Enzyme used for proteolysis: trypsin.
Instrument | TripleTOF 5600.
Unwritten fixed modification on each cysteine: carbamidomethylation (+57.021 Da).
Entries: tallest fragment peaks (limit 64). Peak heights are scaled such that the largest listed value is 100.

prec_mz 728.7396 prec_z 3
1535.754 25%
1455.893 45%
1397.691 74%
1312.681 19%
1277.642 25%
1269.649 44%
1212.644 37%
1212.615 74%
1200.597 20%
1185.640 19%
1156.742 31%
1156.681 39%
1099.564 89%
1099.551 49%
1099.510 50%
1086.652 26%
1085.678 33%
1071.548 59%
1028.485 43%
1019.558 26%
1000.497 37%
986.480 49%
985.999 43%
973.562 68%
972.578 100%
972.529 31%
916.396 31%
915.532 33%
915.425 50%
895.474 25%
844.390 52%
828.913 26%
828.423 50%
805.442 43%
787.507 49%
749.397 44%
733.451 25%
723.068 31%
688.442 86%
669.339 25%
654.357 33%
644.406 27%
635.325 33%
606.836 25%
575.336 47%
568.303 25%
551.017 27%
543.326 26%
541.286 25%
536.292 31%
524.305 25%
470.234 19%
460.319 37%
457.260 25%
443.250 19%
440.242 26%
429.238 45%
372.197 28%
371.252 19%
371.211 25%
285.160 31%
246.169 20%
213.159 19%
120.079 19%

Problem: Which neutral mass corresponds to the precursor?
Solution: Multiplying (m/z − 1.00728) by 3 gives a neutral mass of 2183.197 Da.

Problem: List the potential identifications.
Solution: FEQRPGEALALGQVLDTLVK
Conf.: confident
Also possible: none close

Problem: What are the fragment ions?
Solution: 972.58 y9+; 688.44 y6+; 1397.69 b13+; 1071.55 a10+; 844.39 b7+; 915.43 b8+; 787.51 y7+; 1099.55 b10+; 575.34 y5+; 429.24 int VLDT; 1269.65 b12+; 1028.49 b9+; 805.44 b15++; 1156.68 y11+; 460.32 y4+; 1212.64 b11+; 915.53 y8+; 635.33 b12++; 1085.68 y10+; 723.07 parent-NH3+++; 543.33 y10++; 1019.56 b19++; 541.29 b10-H2O++; 606.84 b11++; 443.25 int LDTL; 120.08 imm F; 213.16 int VL

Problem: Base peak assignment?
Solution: The peak at m/z 972.578 belongs to y9+, i.e. the last 9 residues (GQVLDTLVK), charge 1+.